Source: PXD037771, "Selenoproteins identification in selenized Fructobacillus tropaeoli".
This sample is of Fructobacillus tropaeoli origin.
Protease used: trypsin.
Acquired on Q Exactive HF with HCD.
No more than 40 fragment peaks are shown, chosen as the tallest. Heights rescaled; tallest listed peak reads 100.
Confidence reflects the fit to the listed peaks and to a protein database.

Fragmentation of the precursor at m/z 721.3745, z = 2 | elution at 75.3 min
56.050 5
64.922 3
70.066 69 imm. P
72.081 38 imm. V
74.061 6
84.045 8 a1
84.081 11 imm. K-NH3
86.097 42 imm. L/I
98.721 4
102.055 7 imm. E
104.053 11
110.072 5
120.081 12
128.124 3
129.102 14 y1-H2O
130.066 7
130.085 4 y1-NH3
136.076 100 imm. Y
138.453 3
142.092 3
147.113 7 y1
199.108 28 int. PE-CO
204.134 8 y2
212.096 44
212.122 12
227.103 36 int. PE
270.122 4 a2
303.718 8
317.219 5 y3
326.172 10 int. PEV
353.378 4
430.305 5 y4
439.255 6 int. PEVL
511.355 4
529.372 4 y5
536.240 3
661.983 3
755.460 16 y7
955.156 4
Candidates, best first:
- [-17.0265]-QWYPEPEVLLGK [99%]
PTMs: cyclisation to pyroglutamate on the N-terminus
Elemental formula: C70H100N14O19
Calculated mass: 1440.7289 Da
Explained intensity: 75%
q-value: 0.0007